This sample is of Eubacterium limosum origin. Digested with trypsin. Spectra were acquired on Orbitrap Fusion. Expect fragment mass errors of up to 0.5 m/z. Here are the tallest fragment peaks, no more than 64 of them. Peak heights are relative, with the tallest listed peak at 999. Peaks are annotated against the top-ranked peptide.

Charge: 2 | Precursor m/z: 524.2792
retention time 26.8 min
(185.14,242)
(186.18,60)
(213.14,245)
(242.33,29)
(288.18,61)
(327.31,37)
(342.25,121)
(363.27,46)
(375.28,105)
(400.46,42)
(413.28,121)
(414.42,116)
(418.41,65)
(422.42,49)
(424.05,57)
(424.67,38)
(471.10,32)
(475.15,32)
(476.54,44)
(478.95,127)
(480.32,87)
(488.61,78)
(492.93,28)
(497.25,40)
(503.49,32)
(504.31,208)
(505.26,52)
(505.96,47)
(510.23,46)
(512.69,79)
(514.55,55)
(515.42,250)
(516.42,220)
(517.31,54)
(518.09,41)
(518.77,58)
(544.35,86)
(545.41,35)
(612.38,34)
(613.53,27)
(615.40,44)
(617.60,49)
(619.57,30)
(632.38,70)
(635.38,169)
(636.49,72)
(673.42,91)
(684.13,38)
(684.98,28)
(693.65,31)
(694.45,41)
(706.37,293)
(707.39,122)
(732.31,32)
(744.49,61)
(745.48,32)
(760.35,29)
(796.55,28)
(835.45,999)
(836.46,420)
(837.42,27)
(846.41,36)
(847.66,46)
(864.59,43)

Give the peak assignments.
ion	m/z
y2+ +LR	288.18
y3+ +S	375.28
y4+ +E	504.31
y5+ +M	635.38
y6+ +A	706.37
y7+ +E	835.45
b2+ +VI	213.14
b3+ +E	342.25
b4+ +A	413.28
b5+ +M	544.35
b6+ +E	673.42
b7+ +S	760.35
a2+	185.14
precursor-H2O++	515.42
y4+ isotope	505.26
b5+ isotope	545.41
y5+ isotope	636.49
y6+ isotope	707.39
y7+ isotope	836.46

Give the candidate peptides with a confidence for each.
VIEAMESLR
How sure: near certain